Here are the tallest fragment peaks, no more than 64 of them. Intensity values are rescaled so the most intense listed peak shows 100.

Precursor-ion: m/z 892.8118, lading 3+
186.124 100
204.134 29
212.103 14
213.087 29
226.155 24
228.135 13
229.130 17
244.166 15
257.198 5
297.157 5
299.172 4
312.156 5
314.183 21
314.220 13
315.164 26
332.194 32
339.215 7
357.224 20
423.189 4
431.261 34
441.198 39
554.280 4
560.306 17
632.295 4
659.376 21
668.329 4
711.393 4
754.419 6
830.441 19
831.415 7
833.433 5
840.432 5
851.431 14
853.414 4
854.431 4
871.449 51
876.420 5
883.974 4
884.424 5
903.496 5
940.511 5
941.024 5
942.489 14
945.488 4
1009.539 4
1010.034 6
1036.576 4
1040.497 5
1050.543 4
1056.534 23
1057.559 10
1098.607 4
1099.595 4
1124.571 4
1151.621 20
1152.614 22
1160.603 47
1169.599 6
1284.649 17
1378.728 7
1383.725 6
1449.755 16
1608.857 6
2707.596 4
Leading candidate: (+43.01)-GKKPDIDITGPKVDINAPDVEVQGK
Estimated probability: 99%
Competing matches: n/a
PTMs: carbamylation on the N-terminus
Calculated monoisotopic mass: 2675.4130 Da
Precursor error: +0.2 ppm
Share of listed intensity explained: 78%
Bonds covered: 17 of 24
Species: Homo sapiens
Measured neutral mass: 2675.414 Da
Residues whose order the peaks leave open: G1-K2, P4-D7, P11-K12, P18-D19, G24-K25
Explained peaks:
186.124 100 (y2-H2O)
204.134 29 (y2)
212.103 14 (b2-NH3)
213.087 29 (int(PD))
226.155 24 (int(KP))
228.135 13 (int(IN))
229.130 17 (b2)
244.166 15 (unassigned)
257.198 5 (int(KK))
297.157 5 (unassigned)
299.172 4 (int(INA))
312.156 5 (int(PDV))
314.183 21 (y3-H2O)
314.220 13 (unassigned)
315.164 26 (y3-NH3)
332.194 32 (y3)
339.215 7 (b3-H2O)
357.224 20 (b3)
423.189 4 (unassigned)
431.261 34 (y4)
441.198 39 (int(PDID))
554.280 4 (int(PDIDI))
560.306 17 (y5)
632.295 4 (unassigned)
659.376 21 (y6)
668.329 4 (int(PDVEVQ))
711.393 4 (unassigned)
754.419 6 (b14++)
830.441 19 (unassigned)
831.415 7 (unassigned)
833.433 5 (y16++)
840.432 5 (unassigned)
851.431 14 (unassigned)
853.414 4 (unassigned)
854.431 4 (y8-NH3)
871.449 51 (y8)
876.420 5 (unassigned)
883.974 4 (y17++)
884.424 5 (unassigned)
903.496 5 (b17++)
940.511 5 (y18++)
941.024 5 (unassigned)
942.489 14 (y9)
945.488 4 (unassigned)
1009.539 4 (b19++)
1010.034 6 (b19++ isotope)
1036.576 4 (unassigned)
1040.497 5 (unassigned)
1050.543 4 (b10-H2O)
1056.534 23 (y10)
1057.559 10 (unassigned)
1098.607 4 (unassigned)
1099.595 4 (unassigned)
1124.571 4 (unassigned)
1151.621 20 (y11-H2O)
1152.614 22 (unassigned)
1160.603 47 (y22++)
1169.599 6 (y11)
1284.649 17 (y12)
1378.728 7 (unassigned)
1383.725 6 (y13)
1449.755 16 (unassigned)
1608.857 6 (y15)
2707.596 4 (unassigned)

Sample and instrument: Sample from Homo sapiens. Protein digestion was performed with trypsin. For these spectra the fragmentation method was HCD.